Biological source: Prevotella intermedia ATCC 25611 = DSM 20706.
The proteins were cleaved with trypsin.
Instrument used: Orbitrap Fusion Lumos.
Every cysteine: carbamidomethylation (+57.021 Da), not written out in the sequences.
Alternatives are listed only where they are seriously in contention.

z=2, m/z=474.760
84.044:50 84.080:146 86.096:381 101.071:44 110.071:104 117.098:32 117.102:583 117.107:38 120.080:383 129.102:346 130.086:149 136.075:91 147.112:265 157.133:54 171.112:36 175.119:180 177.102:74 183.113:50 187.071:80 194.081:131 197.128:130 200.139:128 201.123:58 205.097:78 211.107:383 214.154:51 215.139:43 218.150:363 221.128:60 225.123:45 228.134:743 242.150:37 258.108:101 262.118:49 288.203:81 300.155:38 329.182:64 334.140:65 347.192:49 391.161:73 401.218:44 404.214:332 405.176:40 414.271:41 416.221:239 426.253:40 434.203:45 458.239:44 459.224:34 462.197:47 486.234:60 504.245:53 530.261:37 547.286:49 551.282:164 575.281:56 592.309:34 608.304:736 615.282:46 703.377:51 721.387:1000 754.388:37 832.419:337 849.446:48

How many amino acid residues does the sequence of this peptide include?
The peptide has 9 residues.

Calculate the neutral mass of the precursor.
It comes to 947.505 Da, via (m/z − 1.00728) × 2.

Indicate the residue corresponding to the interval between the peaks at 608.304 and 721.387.
The gap is 113.083, which matches leucine or isoleucine (L/I), residue mass 113.084.

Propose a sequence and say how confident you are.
{"VQLGFGEAK": 0.99}

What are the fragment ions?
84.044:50 [immonium E-H2O] 84.080:146 [immonium K-NH3] 86.096:381 [immonium L/I] 101.071:44 [immonium Q] 110.071:104 [?] 117.098:32 [?] 117.102:583 [?] 117.107:38 [?] 120.080:383 [immonium F] 129.102:346 [y1-H2O] 130.086:149 [y1-NH3] 136.075:91 [?] 147.112:265 [y1] 157.133:54 [?] 171.112:36 [internal LG] 175.119:180 [?] 177.102:74 [internal GF-CO] 183.113:50 [?] 187.071:80 [internal GE] 194.081:131 [?] 197.128:130 [?] 200.139:128 [a2] 201.123:58 [y2-NH3] 205.097:78 [internal GF] 211.107:383 [b2-NH3] 214.154:51 [internal QL-CO] 215.139:43 [?] 218.150:363 [y2] 221.128:60 [?] 225.123:45 [?] 228.134:743 [b2] 242.150:37 [internal QL] 258.108:101 [internal GEA] 262.118:49 [internal GFG] 288.203:81 [?] 300.155:38 [?] 329.182:64 [y3-H2O] 334.140:65 [internal FGE] 347.192:49 [y3] 391.161:73 [internal GFGE] 401.218:44 [?] 404.214:332 [y4] 405.176:40 [internal FGEA] 414.271:41 [?] 416.221:239 [y8-H2O++] 426.253:40 [?] 434.203:45 [?] 458.239:44 [?] 459.224:34 [?] 462.197:47 [?] 486.234:60 [?] 504.245:53 [?] 530.261:37 [?] 547.286:49 [?] 551.282:164 [y5] 575.281:56 [?] 592.309:34 [?] 608.304:736 [y6] 615.282:46 [?] 703.377:51 [y7-H2O] 721.387:1000 [y7] 754.388:37 [?] 832.419:337 [y8-NH3] 849.446:48 [y8]

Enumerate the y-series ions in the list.
y1, y2, y3, y4, y5, y6, y7 and y8.

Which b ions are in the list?
b2.